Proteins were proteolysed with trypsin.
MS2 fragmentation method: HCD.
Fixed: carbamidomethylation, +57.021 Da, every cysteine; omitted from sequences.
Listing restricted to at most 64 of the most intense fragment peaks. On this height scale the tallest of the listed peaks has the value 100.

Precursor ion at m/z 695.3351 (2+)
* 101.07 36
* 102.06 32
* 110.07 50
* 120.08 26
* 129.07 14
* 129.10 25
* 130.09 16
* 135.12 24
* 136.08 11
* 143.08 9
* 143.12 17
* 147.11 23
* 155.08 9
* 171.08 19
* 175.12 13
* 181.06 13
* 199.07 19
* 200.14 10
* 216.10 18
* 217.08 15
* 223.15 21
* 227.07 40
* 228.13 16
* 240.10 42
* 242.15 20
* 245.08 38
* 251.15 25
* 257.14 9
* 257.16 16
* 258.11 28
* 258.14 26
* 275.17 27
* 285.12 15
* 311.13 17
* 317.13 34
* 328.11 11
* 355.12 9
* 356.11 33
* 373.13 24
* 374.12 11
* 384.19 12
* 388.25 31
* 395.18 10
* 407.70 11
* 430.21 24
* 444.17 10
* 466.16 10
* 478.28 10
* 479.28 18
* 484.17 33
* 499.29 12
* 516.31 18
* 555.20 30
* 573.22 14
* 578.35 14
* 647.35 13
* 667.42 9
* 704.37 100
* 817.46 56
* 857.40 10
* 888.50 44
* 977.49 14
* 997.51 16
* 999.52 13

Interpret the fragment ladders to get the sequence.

The 2+ precursor ion, m/z 695.3351, has neutral mass 1388.656 Da.

y ladder as read from the C-terminus, with water plus a proton (19.018) as the base:
y1 147.11: +128.09 = K
y2 275.17: +128.06 = Q
y3 388.25: +113.08 = L/I
y4 516.31: +128.06 = Q
y5 647.35: +131.04 = M
y6 704.37: +57.02 = G
y7 817.46: +113.09 = L/I
y8 888.50: +71.04 = A
Interval from the last y ion to the full peptide (MH+): 501.16 = an unassigned stretch

b-ion ladder, read starting at the N-terminus, from a single proton (1.007):
b2 245.08: +244.07 = perhaps D + E, or M(+15.99) + P (order unknown)
b3 374.12: +129.04 = E
b5 573.22: +199.10 = perhaps A + Q (order unknown)

Across the two ladders, b 374.12 to the complement of y 888.50: 128.05 = Q

So far the sequence reads <gap 244.07>EQALGMQLQK, with masses in place of the unread parts. Each L may be isoleucine.

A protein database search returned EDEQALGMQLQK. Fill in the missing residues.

244.07: ED, 244.070 by calculation
Whole peptide: calculated 1388.661 Da, measured 1388.656.

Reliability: 99%
Fragment ions:
mz,ion
147.11,y(1)
275.17,y(2)
388.25,y(3)
516.31,y(4)
647.35,y(5)
704.37,y(6)
817.46,y(7)
888.50,y(8)
245.08,b(2)
374.12,b(3)
573.22,b(5)
129.10,y(1)-H2O
130.09,y(1)-NH3
257.16,y(2)-H2O
258.14,y(2)-NH3
499.29,y(4)-NH3
999.52,y(9)-NH3
227.07,b(2)-H2O
356.11,b(3)-H2O
484.17,b(4)-H2O
555.20,b(5)-H2O
102.06,a(1)
217.08,a(2)
240.10,EQ-H2O internal
242.15,QL internal
258.11,EQ internal
317.13,GMQ internal
355.12,DEQ-H2O internal
373.13,DEQ internal
430.21,LGMQ internal
444.17,DEQA internal
101.07,immonium Q